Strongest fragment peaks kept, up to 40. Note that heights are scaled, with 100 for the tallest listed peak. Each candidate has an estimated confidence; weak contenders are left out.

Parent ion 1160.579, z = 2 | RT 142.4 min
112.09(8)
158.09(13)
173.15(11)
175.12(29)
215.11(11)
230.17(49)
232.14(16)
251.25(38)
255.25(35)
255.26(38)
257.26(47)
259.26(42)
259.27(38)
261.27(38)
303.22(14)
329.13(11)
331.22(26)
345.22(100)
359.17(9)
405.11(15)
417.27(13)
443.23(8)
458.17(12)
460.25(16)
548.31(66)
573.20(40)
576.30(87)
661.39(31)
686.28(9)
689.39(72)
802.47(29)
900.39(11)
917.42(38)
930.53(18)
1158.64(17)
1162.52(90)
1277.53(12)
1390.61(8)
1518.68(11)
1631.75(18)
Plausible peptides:
#1 (tmt)-TNMLLQLDGSTPAC(cam)EDIGR [99%]
Monoisotopic mass: 2319.1402 Da
Share of listed intensity explained: 74%
Cleavages seen: 12 of 18
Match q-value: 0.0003
From protein: Cadherin EGF LAG seven-pass G-type receptor 1 (MGAL_10B058960, A0A8B6F1B6)
Residues: 3110-3128
Organism: Mytilus galloprovincialis
Precursor neutral mass: 2319.143 Da
Identified fragments: 175.12 = y1; 232.14 = y2; 345.22 = y3; 460.25 = y4; 917.42 = y8; 1162.52 = y11; 1277.53 = y12; 1518.68 = y14; 331.22 = b1; 576.30 = b3; 689.39 = b4; 802.47 = b5; 930.53 = b6; 1158.64 = b8; 158.09 = y1-NH3; 215.11 = y2-NH3; 443.23 = y4-NH3; 900.39 = y8-NH3; 303.22 = a1; 417.27 = a2; 548.31 = a3; 661.39 = a4; 329.13 = internal-PAC(cam); 359.17 = internal-NML; 405.11 = internal-C(cam)ED; 458.17 = internal-PAC(cam)E; 573.20 = internal-PAC(cam)ED; 686.28 = internal-PAC(cam)EDI; 112.09 = imm. R-NH3; 230.17 = whole tag

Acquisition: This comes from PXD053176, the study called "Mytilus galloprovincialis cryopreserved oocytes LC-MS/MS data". Source organism: Mytilus galloprovincialis. Conditions of this sample: material: oocytes; multiplexed conditions: seawater control, DMSO 1.5 M, ethylene glycol 1.5 M, each cryoprotectant with flash freezing or monitored slow freezing; fraction: 4. Proteins were subjected to digestion with trypsin. MS/MS acquired on LTQ Orbitrap Elite.